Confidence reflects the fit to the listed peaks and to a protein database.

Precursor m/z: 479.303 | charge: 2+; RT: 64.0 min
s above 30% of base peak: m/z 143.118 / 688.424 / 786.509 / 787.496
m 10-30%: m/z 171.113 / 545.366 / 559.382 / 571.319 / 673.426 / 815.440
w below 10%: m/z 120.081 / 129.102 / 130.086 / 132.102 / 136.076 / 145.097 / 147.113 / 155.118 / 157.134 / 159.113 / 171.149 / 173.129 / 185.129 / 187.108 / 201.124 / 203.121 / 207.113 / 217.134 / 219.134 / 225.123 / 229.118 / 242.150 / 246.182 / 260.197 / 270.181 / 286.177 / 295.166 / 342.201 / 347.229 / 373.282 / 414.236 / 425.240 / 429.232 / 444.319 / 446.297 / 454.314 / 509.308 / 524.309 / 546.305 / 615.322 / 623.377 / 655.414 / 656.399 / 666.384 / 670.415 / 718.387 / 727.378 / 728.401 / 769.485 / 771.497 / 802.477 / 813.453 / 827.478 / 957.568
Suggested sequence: AVVELVTVK
Reliability: 0.99
Elemental formula: C44H80N10O13
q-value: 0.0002
Protein: Renin receptor (ATP6AP2, O75787)
Position in protein: 259-267
Neutral mass: 956.591 Da
Residues the ladder does not order: A1-V2
Peaks accounted for: 147.113 = y1, 246.182 = y2, 347.229 = y3, 446.297 = y4, 559.382 = y5, 688.424 = y6, 787.496 = y7, 171.113 = b2, 270.181 = b3, 129.102 = y1-H2O, 130.086 = y1-NH3, 670.415 = y6-H2O, 769.485 = y7-H2O, 143.118 = a2, 173.129 = internal VT-CO, 201.124 = internal VT, 229.118 = internal VE, 342.201 = internal VEL

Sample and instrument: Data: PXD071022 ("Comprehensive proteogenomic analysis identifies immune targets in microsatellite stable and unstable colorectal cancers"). Organism(s): Homo sapiens. Conditions of this sample: material: primary tumor tissue (colon); clinical group: colorectal adenocarcinoma; extract: HLA class I peptides (W6/32 immunoprecipitation). The peptides were measured without protease digestion. Measurements were performed with Orbitrap Ascend as the instrument.